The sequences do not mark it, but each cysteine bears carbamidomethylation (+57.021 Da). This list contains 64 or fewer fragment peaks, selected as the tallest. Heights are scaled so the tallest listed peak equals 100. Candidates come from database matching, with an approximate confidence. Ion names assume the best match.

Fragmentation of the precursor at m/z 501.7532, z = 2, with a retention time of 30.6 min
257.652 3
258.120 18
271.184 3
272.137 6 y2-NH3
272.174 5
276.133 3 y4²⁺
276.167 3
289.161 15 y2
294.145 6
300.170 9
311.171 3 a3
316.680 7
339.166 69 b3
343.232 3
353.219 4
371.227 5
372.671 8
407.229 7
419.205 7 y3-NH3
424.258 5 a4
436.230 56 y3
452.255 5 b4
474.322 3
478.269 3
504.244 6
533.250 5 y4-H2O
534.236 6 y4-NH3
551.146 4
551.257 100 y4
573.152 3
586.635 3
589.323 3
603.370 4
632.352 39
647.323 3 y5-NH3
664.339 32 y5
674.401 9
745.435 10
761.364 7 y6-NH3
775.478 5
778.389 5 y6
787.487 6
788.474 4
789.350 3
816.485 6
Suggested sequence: [Gln->pyro-Glu]-QLNLDFNR - very strong
Modified residues: cyclisation to pyroglutamate on the N-terminus
Chemical formula: C44H67N13O14
Calculated monoisotopic mass: 1001.4930 Da
Mass error: -1.2 ppm
Matched intensity: 63%
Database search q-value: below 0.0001
Protein's organism: Myxococcus xanthus
Stretches of unproven order: Q1-L2, N7-R8

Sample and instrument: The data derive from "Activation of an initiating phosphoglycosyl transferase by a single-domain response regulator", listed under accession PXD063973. The sample is from Myxococcus xanthus DK 1622. Sample conditions: strain: DK1622 background; material: cells. Digested with trypsin. Spectra were acquired by HCD fragmentation; the instrument was Orbitrap Exploris 480.